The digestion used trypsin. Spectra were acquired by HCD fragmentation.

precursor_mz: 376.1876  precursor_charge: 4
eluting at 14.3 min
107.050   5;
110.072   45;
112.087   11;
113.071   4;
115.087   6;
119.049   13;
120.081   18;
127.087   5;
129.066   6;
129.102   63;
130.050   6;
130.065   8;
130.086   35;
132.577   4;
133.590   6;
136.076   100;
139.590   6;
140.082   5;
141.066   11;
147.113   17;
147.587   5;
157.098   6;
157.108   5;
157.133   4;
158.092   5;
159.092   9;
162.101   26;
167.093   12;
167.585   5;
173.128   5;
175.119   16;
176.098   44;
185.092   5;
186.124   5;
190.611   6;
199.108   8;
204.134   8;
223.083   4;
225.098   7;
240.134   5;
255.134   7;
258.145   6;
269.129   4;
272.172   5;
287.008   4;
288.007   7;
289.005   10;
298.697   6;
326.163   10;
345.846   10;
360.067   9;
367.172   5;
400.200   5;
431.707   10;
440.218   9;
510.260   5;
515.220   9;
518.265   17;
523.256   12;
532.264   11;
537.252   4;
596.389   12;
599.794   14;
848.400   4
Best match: RHGE(+57.02)WRPSYEK
Confidence: 0.25
Not ruled out: RH(+57.02)GEWRPSYEK (confidence 0.25); (+57.02)-RHGEWRPSYEK (confidence 0.20)
Neutral mass: 1500.721 Da
Assigned peaks (first sequence):
110.072  immonium H
112.087  immonium R-17
129.102  y1-18
130.086  y1-17
136.076  immonium Y
147.113  y1
147.587  b2^2
157.098  int. PS-28
159.092  immonium W
167.093  b3-18^2
167.585  b3-17^2
176.098  b3^2
185.092  int. PS
258.145  y2-18
269.129  b4^2
326.163  b7^3
431.707  b6-17^2
440.218  b6^2
523.256  b8-18^2
532.264  b8^2
537.252  b4